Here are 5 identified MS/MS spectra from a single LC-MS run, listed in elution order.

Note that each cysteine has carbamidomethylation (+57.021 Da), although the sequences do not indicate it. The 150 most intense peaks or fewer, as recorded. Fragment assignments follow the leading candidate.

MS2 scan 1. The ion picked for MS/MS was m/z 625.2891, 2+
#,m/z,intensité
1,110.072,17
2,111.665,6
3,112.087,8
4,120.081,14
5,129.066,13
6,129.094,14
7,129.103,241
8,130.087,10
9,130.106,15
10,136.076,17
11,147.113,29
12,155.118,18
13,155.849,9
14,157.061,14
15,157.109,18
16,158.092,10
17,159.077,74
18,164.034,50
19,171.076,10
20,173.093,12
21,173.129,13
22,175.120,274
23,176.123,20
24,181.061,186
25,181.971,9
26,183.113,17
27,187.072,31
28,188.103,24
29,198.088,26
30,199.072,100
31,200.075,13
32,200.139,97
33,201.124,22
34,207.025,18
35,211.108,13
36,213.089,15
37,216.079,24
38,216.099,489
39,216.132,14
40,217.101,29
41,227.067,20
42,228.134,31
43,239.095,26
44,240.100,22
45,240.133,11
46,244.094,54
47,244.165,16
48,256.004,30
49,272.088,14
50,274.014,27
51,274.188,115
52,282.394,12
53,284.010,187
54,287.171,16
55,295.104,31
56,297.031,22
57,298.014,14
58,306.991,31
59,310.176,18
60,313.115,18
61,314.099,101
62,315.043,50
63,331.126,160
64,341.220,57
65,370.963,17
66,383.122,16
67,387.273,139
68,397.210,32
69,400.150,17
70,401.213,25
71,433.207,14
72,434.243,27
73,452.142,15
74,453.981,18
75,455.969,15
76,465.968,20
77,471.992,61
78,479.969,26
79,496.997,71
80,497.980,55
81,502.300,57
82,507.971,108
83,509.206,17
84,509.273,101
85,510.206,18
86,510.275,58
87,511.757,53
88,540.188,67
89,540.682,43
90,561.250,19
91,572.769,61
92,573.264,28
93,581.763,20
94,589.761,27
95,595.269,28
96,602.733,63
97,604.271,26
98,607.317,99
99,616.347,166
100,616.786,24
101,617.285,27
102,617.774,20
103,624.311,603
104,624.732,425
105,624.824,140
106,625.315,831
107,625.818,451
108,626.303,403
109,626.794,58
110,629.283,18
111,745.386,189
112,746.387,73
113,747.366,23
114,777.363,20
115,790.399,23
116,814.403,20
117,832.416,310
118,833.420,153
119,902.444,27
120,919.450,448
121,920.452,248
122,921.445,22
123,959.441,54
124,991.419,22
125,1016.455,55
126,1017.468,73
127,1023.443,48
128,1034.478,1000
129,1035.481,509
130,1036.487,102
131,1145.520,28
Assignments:
175.120,y1
274.188,y2
387.273,y3
502.300,y4
616.347,y5
745.386,y6
832.416,y7
919.450,y8
1034.478,y9
216.099,b2
331.126,b3
157.109,y1-H2O
158.092,y1-NH3
814.403,y7-H2O
1145.520,y10-NH3
572.769,y10-H2O^2+
198.088,b2-H2O
199.072,b2-NH3
313.115,b3-H2O
314.099,b3-NH3
400.150,b4-H2O
188.103,a2
244.094,internal QD
112.087,immonium R-NH3
176.123,y1 isotope
200.075,b2-NH3 isotope
217.101,b2 isotope
746.387,y6 isotope
833.420,y7 isotope
920.452,y8 isotope
1035.481,y9 isotope
1036.487,y9 2nd isotope
Match: SQDSSENDLVR (confident, 99%)
Modifications: none
Molecular formula: C48H80N16O23
From protein: Villin-like protein (VILL, O15195)
Residues whose order the peaks leave open: S1-Q2

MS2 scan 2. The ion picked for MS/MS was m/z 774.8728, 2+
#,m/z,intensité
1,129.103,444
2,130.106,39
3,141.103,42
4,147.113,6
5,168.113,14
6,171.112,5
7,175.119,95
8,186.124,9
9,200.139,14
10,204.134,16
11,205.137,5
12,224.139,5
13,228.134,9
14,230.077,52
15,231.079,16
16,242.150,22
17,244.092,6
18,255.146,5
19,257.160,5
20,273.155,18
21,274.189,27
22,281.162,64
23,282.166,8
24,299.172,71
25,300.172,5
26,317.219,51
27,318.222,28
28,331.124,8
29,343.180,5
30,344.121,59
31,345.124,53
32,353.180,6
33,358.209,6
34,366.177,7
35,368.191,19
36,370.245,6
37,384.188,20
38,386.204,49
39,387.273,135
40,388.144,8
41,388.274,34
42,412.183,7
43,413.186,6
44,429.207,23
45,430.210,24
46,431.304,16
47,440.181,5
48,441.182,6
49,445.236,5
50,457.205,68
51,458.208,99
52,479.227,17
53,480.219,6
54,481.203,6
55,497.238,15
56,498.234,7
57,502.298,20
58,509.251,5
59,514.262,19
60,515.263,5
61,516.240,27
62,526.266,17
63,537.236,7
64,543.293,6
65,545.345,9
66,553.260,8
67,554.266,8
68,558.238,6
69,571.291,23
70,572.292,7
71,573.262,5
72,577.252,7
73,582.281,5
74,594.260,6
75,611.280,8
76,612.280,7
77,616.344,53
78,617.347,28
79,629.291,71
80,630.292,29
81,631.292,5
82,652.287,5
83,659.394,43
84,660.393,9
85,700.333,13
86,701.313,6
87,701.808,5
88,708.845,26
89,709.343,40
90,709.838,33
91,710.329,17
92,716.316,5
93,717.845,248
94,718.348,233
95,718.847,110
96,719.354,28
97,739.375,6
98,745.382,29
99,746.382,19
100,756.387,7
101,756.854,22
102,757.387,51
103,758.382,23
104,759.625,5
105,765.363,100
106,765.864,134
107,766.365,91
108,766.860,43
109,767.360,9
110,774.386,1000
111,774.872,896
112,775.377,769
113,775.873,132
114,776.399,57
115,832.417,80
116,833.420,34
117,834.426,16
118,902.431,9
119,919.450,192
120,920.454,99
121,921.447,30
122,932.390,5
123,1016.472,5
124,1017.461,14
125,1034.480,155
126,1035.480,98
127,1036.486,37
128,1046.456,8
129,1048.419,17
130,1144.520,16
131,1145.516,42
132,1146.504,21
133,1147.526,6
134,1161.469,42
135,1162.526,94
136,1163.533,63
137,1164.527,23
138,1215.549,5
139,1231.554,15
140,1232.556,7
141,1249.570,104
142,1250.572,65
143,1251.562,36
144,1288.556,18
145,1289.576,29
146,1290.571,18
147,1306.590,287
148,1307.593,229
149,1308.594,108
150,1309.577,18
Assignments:
175.119,y1
274.189,y2
387.273,y3
502.298,y4
616.344,y5
745.382,y6
832.417,y7
919.450,y8
1034.480,y9
1162.526,y10
1249.570,y11
1306.590,y12
717.845,y13^2+
257.160,y2-NH3
370.245,y3-NH3
902.431,y8-NH3
1016.472,y9-H2O
1017.461,y9-NH3
1144.520,y10-H2O
1145.516,y10-NH3
573.262,y10-NH3^2+
1231.554,y11-H2O
1289.576,y12-NH3
708.845,y13-H2O^2+
458.208,b9-NH3^2+
629.291,b12-NH3^2+
774.386,parent^2+
186.124,internal KG
230.077,internal ND
244.092,internal QD
255.146,internal KGS-H2O
273.155,internal KGS
331.124,internal SQD
231.079,internal ND isotope
388.274,y3 isotope
617.347,y5 isotope
709.343,y13-H2O^2+ isotope
709.838,y13-H2O^2+ 2nd isotope
718.348,y13^2+ isotope
718.847,y13^2+ 2nd isotope
719.354,y13^2+ 3rd isotope
746.382,y6 isotope
833.420,y7 isotope
834.426,y7 2nd isotope
920.454,y8 isotope
1035.480,y9 isotope
1036.486,y9 2nd isotope
1163.533,y10 isotope
1164.527,y10 2nd isotope
1232.556,y11-H2O isotope
1250.572,y11 isotope
1290.571,y12-NH3 isotope
1307.593,y12 isotope
1308.594,y12 2nd isotope
Match: LKGSQDSSENDLVR as its M+1 isotope (fairly confident, 90%)
Modifications: none
Molecular formula: C62H106N20O26
From protein: Villin-like protein (VILL, O15195)
Residues whose order the peaks leave open: none

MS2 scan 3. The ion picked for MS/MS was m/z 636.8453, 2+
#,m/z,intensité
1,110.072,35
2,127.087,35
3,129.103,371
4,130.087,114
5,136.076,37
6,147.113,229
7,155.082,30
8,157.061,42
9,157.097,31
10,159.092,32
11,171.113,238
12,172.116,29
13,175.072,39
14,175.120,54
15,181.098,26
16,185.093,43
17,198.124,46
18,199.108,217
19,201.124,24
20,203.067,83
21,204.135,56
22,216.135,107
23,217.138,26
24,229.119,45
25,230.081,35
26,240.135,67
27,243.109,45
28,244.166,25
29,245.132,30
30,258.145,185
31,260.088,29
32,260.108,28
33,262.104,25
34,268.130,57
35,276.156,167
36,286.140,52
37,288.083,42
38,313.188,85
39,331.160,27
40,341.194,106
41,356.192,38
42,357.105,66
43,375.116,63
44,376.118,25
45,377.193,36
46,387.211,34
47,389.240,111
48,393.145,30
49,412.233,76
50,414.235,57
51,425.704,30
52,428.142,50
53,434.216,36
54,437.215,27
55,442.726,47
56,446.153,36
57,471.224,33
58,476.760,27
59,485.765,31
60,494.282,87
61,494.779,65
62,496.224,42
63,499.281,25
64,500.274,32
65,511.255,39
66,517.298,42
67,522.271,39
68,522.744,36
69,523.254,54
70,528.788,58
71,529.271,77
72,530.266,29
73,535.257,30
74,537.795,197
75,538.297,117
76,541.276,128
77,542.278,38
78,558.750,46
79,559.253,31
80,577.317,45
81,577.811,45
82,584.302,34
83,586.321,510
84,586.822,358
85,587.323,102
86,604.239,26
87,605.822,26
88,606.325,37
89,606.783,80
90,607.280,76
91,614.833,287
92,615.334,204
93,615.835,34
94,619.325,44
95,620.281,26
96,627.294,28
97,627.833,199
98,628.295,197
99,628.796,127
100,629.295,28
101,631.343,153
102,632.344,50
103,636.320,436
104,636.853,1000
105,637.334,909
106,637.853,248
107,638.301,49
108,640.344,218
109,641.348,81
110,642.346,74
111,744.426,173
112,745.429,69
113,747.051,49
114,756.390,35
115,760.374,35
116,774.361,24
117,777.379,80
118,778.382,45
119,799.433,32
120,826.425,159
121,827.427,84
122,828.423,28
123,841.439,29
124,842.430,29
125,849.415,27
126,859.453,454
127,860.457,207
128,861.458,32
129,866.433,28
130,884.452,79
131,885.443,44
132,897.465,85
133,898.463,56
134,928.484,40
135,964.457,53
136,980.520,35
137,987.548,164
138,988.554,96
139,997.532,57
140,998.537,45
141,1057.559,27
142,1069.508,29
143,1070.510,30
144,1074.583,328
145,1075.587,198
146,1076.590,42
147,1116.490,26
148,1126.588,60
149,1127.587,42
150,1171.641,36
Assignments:
147.113,y1
276.156,y2
389.240,y3
517.298,y4
631.343,y5
744.426,y6
859.453,y7
987.548,y8
494.282,y8^2+
1074.583,y9
537.795,y9^2+
1171.641,y10
586.321,y10^2+
199.108,b2
286.140,b3
414.235,b4
756.390,b7
884.452,b8
442.726,b8^2+
997.532,b9
1126.588,b10
129.103,y1-H2O
130.087,y1-NH3
500.274,y4-NH3
841.439,y7-H2O
842.430,y7-NH3
485.765,y8-NH3^2+
1057.559,y9-NH3
528.788,y9-H2O^2+
577.317,y10-H2O^2+
577.811,y10-NH3^2+
181.098,b2-H2O
268.130,b3-H2O
511.255,b5-H2O
866.433,b8-H2O
434.216,b8-NH3^2+
171.113,a2
258.145,a3
157.097,internal PS-CO
185.093,internal PS
198.124,internal SK-H2O
201.124,internal DI-CO
216.135,internal SK
229.119,internal DI
243.109,internal NQ
313.188,internal PSK
331.160,internal SKD
356.192,internal INQ
471.224,internal DINQ
172.116,a2 isotope
217.138,internal SK isotope
494.779,y8^2+ isotope
538.297,y9^2+ isotope
586.822,y10^2+ isotope
587.323,y10^2+ 2nd isotope
632.344,y5 isotope
745.429,y6 isotope
860.457,y7 isotope
861.458,y7 2nd isotope
988.554,y8 isotope
998.537,b9 isotope
1075.587,y9 isotope
1076.590,y9 2nd isotope
1127.587,b10 isotope
Match: TPSKDINQLQ[+0.9840]K (confident, 99%)
Modifications: deamidation on Q10
Molecular formula: C54H93N15O20
From protein: Villin-like protein (VILL, O15195)
Residues whose order the peaks leave open: none

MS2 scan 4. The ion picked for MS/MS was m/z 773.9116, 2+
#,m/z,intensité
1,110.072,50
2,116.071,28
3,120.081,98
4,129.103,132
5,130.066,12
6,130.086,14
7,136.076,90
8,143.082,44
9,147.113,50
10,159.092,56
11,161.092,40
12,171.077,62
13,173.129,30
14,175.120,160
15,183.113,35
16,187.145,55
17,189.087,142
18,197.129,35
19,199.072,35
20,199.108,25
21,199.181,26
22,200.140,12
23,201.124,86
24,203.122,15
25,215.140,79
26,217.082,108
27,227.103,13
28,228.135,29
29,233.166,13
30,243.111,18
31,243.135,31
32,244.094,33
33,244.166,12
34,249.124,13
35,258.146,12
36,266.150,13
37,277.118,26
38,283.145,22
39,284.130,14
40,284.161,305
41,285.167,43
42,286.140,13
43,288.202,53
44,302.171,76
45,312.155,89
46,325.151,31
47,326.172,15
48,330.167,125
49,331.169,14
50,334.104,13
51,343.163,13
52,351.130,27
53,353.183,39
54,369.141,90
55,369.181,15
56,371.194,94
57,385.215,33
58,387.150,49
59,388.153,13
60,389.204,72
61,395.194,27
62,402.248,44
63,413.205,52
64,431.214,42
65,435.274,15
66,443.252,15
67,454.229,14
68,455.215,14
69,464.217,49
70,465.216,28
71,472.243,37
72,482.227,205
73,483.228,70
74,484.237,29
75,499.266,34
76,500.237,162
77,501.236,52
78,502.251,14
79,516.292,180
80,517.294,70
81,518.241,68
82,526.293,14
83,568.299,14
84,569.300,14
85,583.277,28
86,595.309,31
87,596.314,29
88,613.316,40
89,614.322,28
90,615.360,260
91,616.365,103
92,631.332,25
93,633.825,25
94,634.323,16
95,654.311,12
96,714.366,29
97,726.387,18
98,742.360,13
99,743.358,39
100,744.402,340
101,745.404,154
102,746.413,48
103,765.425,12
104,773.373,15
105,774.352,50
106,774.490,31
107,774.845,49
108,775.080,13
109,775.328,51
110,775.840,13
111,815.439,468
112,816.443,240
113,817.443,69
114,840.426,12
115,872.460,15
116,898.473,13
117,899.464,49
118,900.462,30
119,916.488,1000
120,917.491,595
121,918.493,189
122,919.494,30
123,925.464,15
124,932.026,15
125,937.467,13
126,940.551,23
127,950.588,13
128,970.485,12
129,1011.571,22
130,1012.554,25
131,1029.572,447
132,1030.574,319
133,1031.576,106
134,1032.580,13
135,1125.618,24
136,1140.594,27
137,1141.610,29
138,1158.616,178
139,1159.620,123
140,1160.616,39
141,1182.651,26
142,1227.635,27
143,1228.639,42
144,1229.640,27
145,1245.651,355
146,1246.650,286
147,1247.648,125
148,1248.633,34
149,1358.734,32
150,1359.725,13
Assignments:
175.120,y1
288.202,y2
402.248,y3
516.292,y4
615.360,y5
744.402,y6
815.439,y7
916.488,y8
1029.572,y9
1158.616,y10
1245.651,y11
1358.734,y12
189.087,b2
302.171,b3
389.204,b4
631.332,b6
499.266,y4-NH3
726.387,y6-H2O
898.473,y8-H2O
899.464,y8-NH3
1012.554,y9-NH3
1227.635,y11-H2O
171.077,b2-H2O
284.161,b3-H2O
371.194,b4-H2O
500.237,b5-H2O
613.316,b6-H2O
714.366,b7-H2O
161.092,a2
173.129,internal IS-CO
183.113,internal IS-H2O
187.145,internal TI-CO
197.129,internal TI-H2O
199.072,internal SE-H2O
200.140,internal NL-CO
201.124,internal IS
215.140,internal TI
217.082,internal SE
228.135,internal NL
243.135,internal EI
312.155,internal ISE-H2O
325.151,internal EVN-H2O
330.167,internal ISE
343.163,internal EVN
431.214,internal TISE
443.252,internal ISEI
285.167,b3-H2O isotope
331.169,internal ISE isotope
501.236,b5-H2O isotope
517.294,y4 isotope
614.322,b6-H2O isotope
616.365,y5 isotope
745.404,y6 isotope
746.413,y6 2nd isotope
816.443,y7 isotope
817.443,y7 2nd isotope
900.462,y8-NH3 isotope
917.491,y8 isotope
918.493,y8 2nd isotope
919.494,y8 3rd isotope
1030.574,y9 isotope
1031.576,y9 2nd isotope
1032.580,y9 3rd isotope
1159.620,y10 isotope
1160.616,y10 2nd isotope
1246.650,y11 isotope
1247.648,y11 2nd isotope
Match: STISEITAEVNNLR (confident, 99%)
Modifications: none
Molecular formula: C64H111N19O25
From protein: Villin-like protein (VILL, O15195)
Residues whose order the peaks leave open: S1-T2

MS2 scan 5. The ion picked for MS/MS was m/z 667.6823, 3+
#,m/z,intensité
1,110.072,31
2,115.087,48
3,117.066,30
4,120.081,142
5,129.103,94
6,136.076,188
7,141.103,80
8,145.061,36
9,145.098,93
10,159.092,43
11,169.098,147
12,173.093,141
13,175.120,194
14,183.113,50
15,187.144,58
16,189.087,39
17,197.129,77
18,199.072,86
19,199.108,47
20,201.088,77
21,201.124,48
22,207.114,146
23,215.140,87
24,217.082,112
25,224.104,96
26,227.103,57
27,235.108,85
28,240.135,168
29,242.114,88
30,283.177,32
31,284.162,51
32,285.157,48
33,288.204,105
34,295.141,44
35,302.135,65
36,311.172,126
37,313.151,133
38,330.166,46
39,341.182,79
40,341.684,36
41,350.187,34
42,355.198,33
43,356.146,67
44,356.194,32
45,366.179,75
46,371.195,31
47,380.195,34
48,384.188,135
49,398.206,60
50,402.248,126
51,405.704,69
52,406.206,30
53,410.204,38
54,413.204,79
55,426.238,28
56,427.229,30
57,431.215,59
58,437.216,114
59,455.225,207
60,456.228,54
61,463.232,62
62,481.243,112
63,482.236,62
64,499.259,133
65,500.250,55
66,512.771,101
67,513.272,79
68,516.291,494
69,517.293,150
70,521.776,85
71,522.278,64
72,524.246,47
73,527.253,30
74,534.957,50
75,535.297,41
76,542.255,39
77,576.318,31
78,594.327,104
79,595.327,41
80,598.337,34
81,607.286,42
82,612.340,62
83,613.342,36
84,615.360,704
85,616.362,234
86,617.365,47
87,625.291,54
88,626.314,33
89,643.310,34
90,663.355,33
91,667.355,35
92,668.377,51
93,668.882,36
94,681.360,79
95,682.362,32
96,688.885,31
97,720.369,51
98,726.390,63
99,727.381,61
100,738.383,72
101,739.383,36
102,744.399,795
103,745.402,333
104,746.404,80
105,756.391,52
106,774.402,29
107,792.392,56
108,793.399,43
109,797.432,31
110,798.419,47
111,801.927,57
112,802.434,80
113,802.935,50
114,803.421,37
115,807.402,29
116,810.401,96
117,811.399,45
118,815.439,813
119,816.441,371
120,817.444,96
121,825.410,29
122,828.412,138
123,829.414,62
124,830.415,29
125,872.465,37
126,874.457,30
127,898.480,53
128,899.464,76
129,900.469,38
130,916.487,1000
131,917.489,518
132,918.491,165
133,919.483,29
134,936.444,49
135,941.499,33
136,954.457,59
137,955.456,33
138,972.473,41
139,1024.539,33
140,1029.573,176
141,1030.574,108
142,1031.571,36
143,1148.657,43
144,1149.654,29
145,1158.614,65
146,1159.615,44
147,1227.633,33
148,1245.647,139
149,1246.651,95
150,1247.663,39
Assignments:
175.120,y1
288.204,y2
402.248,y3
516.291,y4
615.360,y5
744.399,y6
815.439,y7
916.487,y8
1029.573,y9
1158.614,y10
1245.647,y11
145.061,b2
242.114,b3
313.151,b4
384.188,b5
455.225,b6
542.255,b7
643.310,b8
756.391,b9
972.473,b11
499.259,y4-NH3
598.337,y5-NH3
726.390,y6-H2O
727.381,y6-NH3
797.432,y7-H2O
798.419,y7-NH3
898.480,y8-H2O
899.464,y8-NH3
1227.633,y11-H2O
224.104,b3-H2O
295.141,b4-H2O
366.179,b5-H2O
437.216,b6-H2O
524.246,b7-H2O
625.291,b8-H2O
738.383,b9-H2O
825.410,b10-H2O
954.457,b11-H2O
117.066,a2
285.157,a4
356.194,a5
427.229,a6
141.103,internal PA-CO
145.098,internal TA-CO
169.098,internal PA
173.093,internal TA
183.113,internal IS-H2O
187.144,internal TI-CO
189.087,internal ST
197.129,internal TI-H2O
199.072,internal SE-H2O
201.088,internal AE
201.124,internal IS
215.140,internal TI
217.082,internal SE
240.135,internal PAA
302.135,internal TAE
311.172,internal PAAA
330.166,internal ISE
398.206,internal PAAAS
431.215,internal TISE
456.228,b6 isotope
517.293,y4 isotope
616.362,y5 isotope
617.365,y5 2nd isotope
739.383,b9-H2O isotope
745.402,y6 isotope
746.404,y6 2nd isotope
816.441,y7 isotope
817.444,y7 2nd isotope
900.469,y8-NH3 isotope
917.489,y8 isotope
918.491,y8 2nd isotope
955.456,b11-H2O isotope
1030.574,y9 isotope
1031.571,y9 2nd isotope
1159.615,y10 isotope
1246.651,y11 isotope
1247.663,y11 2nd isotope
Match: GSPAAASTISEITAEVNNLR (confident, 99%)
Modifications: none
Molecular formula: C83H141N25O32
From protein: Villin-like protein (VILL, O15195)
Residues whose order the peaks leave open: G1-S2

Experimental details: In terms of species, the sample is from Homo sapiens. These are HCD spectra.